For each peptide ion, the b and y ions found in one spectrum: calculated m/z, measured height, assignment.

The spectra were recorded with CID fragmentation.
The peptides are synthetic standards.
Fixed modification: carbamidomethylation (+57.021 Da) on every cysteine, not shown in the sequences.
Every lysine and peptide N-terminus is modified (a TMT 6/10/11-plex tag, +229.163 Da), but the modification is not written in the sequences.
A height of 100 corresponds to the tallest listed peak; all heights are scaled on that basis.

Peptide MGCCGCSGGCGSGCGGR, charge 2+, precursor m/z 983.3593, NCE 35
m/z=361.211 I=24 id=b1 / m/z=418.232 I=13 id=b2 / m/z=449.193 I=8 id=y4 / m/z=506.214 I=19 id=y5 / m/z=578.263 I=26 id=b3 / m/z=586.206 I=1 id=y12++ / m/z=593.246 I=14 id=y6 / m/z=650.267 I=29 id=y7 /
m/z=694.732 I=5 id=y14++ / m/z=738.293 I=27 id=b4 / m/z=795.315 I=30 id=b5 / m/z=803.258 I=5 id=y16++ / m/z=810.298 I=20 id=y8 / m/z=867.320 I=32 id=y9 / m/z=924.341 I=61 id=y10 / m/z=955.346 I=68 id=b6 /
m/z=1011.373 I=57 id=y11 / m/z=1042.378 I=41 id=b7 / m/z=1099.399 I=36 id=b8 / m/z=1156.421 I=31 id=b9 / m/z=1171.404 I=20 id=y12 / m/z=1228.425 I=69 id=y13 / m/z=1316.451 I=47 id=b10 / m/z=1373.473 I=21 id=b11 /
m/z=1388.456 I=40 id=y14 / m/z=1460.505 I=40 id=b12 / m/z=1517.526 I=17 id=b13 / m/z=1548.486 I=17 id=y15 / m/z=1605.508 I=100 id=y16 / m/z=1677.557 I=16 id=b14 / m/z=1734.578 I=4 id=b15 / m/z=1791.600 I=24 id=b16

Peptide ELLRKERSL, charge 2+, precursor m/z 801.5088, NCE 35
m/z=359.213 I=12 id=b1 / m/z=375.235 I=24 id=y3 / m/z=472.297 I=8 id=b2 / m/z=504.278 I=4 id=y4 / m/z=565.864 I=20 id=y7++ / m/z=585.381 I=8 id=b3 / m/z=614.395 I=36 id=b6++ / m/z=622.406 I=72 id=y8++ /
m/z=692.445 I=100 id=b7++ / m/z=735.961 I=92 id=b8++ / m/z=741.482 I=16 id=b4 / m/z=861.536 I=20 id=y5 / m/z=1017.637 I=4 id=y6 / m/z=1098.740 I=8 id=b5 / m/z=1227.782 I=36 id=b6 / m/z=1243.805 I=8 id=y8

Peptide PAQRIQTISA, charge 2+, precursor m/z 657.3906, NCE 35
m/z=290.171 I=2 id=y3 / m/z=327.223 I=3 id=b1 / m/z=391.219 I=2 id=y4 / m/z=394.735 I=2 id=y7++ / m/z=398.260 I=13 id=b2 / m/z=458.764 I=1 id=y8++ / m/z=462.285 I=20 id=b6++ / m/z=494.283 I=3 id=y9++ /
m/z=512.809 I=77 id=b7++ / m/z=519.277 I=2 id=y5 / m/z=526.319 I=14 id=b3 / m/z=569.351 I=100 id=b8++ / m/z=612.867 I=97 id=b9++ / m/z=632.361 I=1 id=y6 / m/z=682.420 I=7 id=b4 / m/z=788.462 I=6 id=y7 /
m/z=795.504 I=7 id=b5 / m/z=916.521 I=10 id=y8 / m/z=923.562 I=13 id=b6 / m/z=987.558 I=9 id=y9 / m/z=1024.610 I=12 id=b7 / m/z=1137.694 I=6 id=b8

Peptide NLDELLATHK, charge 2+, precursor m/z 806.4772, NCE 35
m/z=344.213 I=12 id=b1 / m/z=376.276 I=55 id=y1 / m/z=456.297 I=4 id=y6++ / m/z=457.297 I=14 id=b2 / m/z=513.335 I=39 id=y2 / m/z=572.324 I=100 id=b3 / m/z=578.332 I=4 id=y8++ / m/z=614.382 I=41 id=y3 /
m/z=618.843 I=4 id=b9++ / m/z=685.419 I=54 id=y4 / m/z=701.367 I=45 id=b4 / m/z=798.503 I=46 id=y5 / m/z=814.451 I=25 id=b5 / m/z=911.588 I=27 id=y6 / m/z=927.535 I=39 id=b6 / m/z=998.572 I=43 id=b7 /
m/z=1040.630 I=59 id=y7 / m/z=1099.620 I=18 id=b8 / m/z=1155.657 I=18 id=y8 / m/z=1236.679 I=12 id=b9 / m/z=1268.741 I=7 id=y9

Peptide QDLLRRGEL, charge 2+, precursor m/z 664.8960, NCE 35
m/z=358.229 I=5 id=b1 / m/z=372.230 I=2 id=y6++ / m/z=428.772 I=10 id=y7++ / m/z=473.256 I=59 id=b2 / m/z=474.267 I=21 id=y4 / m/z=486.285 I=5 id=y8++ / m/z=506.317 I=16 id=b6++ / m/z=534.827 I=16 id=b7++ /
m/z=586.340 I=19 id=b3 / m/z=599.349 I=100 id=b8++ / m/z=630.368 I=6 id=y5 / m/z=699.424 I=4 id=b4 / m/z=743.452 I=5 id=y6 / m/z=855.525 I=5 id=b5 / m/z=856.536 I=42 id=y7 / m/z=971.563 I=5 id=y8

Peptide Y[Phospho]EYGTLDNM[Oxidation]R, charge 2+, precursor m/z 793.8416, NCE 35
m/z=322.154 I=2 id=y2 / m/z=436.197 I=44 id=y3 / m/z=473.200 I=7 id=b1 / m/z=551.224 I=8 id=y4 / m/z=602.242 I=20 id=b2 / m/z=664.308 I=5 id=y5 / m/z=765.356 I=19 id=y6 / m/z=822.377 I=16 id=y7 /
m/z=923.375 I=4 id=b5 / m/z=985.441 I=10 id=y8 / m/z=1036.459 I=7 id=b6 / m/z=1114.483 I=3 id=y9 / m/z=1151.486 I=100 id=b7 / m/z=1265.529 I=8 id=b8 / m/z=1412.564 I=5 id=b9

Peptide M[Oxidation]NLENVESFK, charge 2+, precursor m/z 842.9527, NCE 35
m/z=376.276 I=40 id=y1 / m/z=377.206 I=13 id=b1 / m/z=491.249 I=8 id=b2 / m/z=523.344 I=21 id=y2 / m/z=604.333 I=12 id=b3 / m/z=610.376 I=100 id=y3 / m/z=733.375 I=44 id=b4 / m/z=739.419 I=56 id=y4 /
m/z=838.487 I=2 id=y5 / m/z=847.418 I=4 id=b5 / m/z=946.487 I=27 id=b6 / m/z=952.530 I=60 id=y6 / m/z=1075.529 I=44 id=b7 / m/z=1081.573 I=38 id=y7 / m/z=1162.561 I=12 id=b8 / m/z=1194.657 I=15 id=y8 /
m/z=1308.700 I=33 id=y9 / m/z=1309.630 I=25 id=b9

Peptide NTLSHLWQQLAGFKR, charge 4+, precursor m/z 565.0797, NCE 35
m/z=175.119 I=1 id=y1 / m/z=368.737 I=4 id=y4++ / m/z=391.722 I=27 id=b5++ / m/z=404.256 I=2 id=y5++ / m/z=445.261 I=2 id=b2 / m/z=448.264 I=12 id=b6++ / m/z=460.798 I=5 id=y6++ / m/z=492.628 I=3 id=y10+++ /
m/z=524.827 I=9 id=y7++ / m/z=532.377 I=2 id=y2 / m/z=538.314 I=12 id=y11+++ / m/z=541.303 I=5 id=b7++ / m/z=588.856 I=26 id=y8++ / m/z=605.333 I=5 id=b8++ / m/z=638.702 I=1 id=y14+++ / m/z=645.377 I=16 id=b4 /
m/z=669.362 I=7 id=b9++ / m/z=681.896 I=100 id=y9++ / m/z=695.067 I=2 id=b14+++ / m/z=725.904 I=4 id=b10++ / m/z=738.438 I=38 id=y10++ / m/z=761.422 I=1 id=b11++ / m/z=782.436 I=6 id=b5 / m/z=789.933 I=1 id=b12++ /
m/z=806.967 I=2 id=y11++ / m/z=807.504 I=3 id=y5 / m/z=850.483 I=3 id=y12++ / m/z=895.520 I=1 id=b6